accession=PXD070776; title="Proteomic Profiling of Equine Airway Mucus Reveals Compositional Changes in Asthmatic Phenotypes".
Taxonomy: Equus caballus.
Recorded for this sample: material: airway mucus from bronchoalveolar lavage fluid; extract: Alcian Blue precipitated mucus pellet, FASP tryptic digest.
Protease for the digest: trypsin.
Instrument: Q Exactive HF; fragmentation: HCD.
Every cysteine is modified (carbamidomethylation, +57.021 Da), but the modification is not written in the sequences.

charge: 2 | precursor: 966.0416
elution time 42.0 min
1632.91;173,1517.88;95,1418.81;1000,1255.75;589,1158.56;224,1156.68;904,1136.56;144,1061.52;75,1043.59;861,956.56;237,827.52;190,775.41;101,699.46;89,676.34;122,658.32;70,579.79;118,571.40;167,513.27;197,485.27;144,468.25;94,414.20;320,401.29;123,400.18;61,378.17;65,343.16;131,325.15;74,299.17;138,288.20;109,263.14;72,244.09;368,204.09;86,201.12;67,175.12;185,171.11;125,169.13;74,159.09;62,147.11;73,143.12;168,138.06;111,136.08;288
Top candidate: GIQDVYVLSEQQGLLLR
Probability: 99%
Modified residues: none; Chemical formula: C86H143N23O27; Precursor mass error: +8.4 ppm; Intensity explained: 85%; Bond coverage: 13 of 16; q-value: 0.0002; Protein match: Major vault protein (MVP, F6Q698); Order not fixed by the main ion series: G1-I2, G13-L14
Fragment matches: 1418.81 is y(12)+ | 1156.68 is y(10)+ | 1043.59 is y(9)+ | 1255.75 is y(11)+ | 244.09 is int QD | 414.20 is b(4)+ | 136.08 is immonium Y | 956.56 is y(8)+ | 513.27 is b(5)+ | 827.52 is y(7)+ | 175.12 is y(1)+ | 1632.91 is y(14)+ | 143.12 is a(2)+ | 571.40 is y(5)+ | 485.27 is a(5)+ | 299.17 is b(3)+ | 343.16 is int QDV | 171.11 is b(2)+ | 401.29 is y(3)+ | 676.34 is b(6)+ | 288.20 is y(2)+ | 775.41 is b(7)+ | 1517.88 is y(13)+ | 263.14 is int VY | 658.32 is b(6)-H2O+ | 201.12 is int LS | 378.17 is int DVY